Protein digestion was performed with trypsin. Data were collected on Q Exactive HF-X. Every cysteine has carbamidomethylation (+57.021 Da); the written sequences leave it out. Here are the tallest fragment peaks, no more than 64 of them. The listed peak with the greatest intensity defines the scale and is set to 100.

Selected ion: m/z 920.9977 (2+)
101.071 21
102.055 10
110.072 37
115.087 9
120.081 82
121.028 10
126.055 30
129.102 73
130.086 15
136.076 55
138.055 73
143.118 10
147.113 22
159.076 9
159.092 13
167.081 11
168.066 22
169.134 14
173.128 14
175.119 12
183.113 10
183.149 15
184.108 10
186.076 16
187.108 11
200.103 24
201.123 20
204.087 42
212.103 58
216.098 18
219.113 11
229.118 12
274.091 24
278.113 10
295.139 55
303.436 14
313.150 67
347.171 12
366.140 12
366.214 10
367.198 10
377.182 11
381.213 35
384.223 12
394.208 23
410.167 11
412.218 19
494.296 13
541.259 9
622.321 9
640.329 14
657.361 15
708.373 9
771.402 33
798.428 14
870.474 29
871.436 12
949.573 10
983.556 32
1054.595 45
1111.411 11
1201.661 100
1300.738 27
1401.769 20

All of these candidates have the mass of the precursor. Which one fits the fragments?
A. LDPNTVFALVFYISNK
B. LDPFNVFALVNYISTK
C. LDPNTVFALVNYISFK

It is C, LDPNTVFALVNYISFK. Matched b and y ion counts: 11 for A, 2 for B and 14 for C.

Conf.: 99%
Fragment ions: immonium F (120.081) | y1-H2O (129.102) | y1-NH3 (130.086) | immonium Y (136.076) | y1 (147.113) | a2 (201.123) | b2 (229.118) | PNT-H2O internal (295.139) | PNT internal (313.150) | VNY internal (377.182) | y3 (381.213) | PNTV internal (412.218) | y4 (494.296) | b5 (541.259) | b6-H2O (622.321) | b6 (640.329) | y5 (657.361) | y6 (771.402) | y14-NH3^2 (798.428) | y7 (870.474) | y8 (983.556) | y9 (1054.595) | y10 (1201.661) | y11 (1300.738) | y12 (1401.769)